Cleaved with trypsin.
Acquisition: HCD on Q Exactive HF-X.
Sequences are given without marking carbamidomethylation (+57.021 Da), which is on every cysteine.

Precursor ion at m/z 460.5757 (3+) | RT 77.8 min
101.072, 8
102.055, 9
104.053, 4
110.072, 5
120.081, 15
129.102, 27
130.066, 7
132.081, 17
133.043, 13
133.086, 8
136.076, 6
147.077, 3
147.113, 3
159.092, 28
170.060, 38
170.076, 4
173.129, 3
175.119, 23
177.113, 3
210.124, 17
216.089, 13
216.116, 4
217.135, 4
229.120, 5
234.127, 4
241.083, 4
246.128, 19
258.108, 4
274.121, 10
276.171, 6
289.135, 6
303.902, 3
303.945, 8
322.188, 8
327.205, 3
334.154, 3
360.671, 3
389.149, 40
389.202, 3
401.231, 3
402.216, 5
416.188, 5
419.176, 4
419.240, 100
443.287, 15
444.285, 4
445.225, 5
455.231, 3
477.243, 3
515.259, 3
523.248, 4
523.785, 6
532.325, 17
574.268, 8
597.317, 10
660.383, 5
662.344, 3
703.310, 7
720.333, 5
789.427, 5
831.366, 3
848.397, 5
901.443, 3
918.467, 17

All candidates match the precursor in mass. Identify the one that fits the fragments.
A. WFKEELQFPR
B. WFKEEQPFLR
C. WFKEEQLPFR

The peptide is WFKEEQLPFR (C). Matches among the b and y ions: 11 for A, 11 for B and 14 for C.

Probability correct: 99%
Annotated peaks: 175.119 = y1, 322.188 = y2, 419.240 = y3, 210.124 = y3++, 532.325 = y4, 660.383 = y5, 789.427 = y6, 918.467 = y7, 523.785 = y8++, 597.317 = y9++, 334.154 = b2, 720.333 = b5, 360.671 = b5++, 848.397 = b6, 401.231 = y3-H2O, 402.216 = y3-NH3, 901.443 = y7-NH3, 445.225 = b3-NH3, 574.268 = b4-NH3, 703.310 = b5-NH3, 831.366 = b6-NH3, 416.188 = b6-NH3++, 258.108 = internal EQ, 276.171 = internal FK, 101.072 = Imm-Q, 102.055 = Imm-E, 120.081 = Imm-F, 159.092 = Imm-W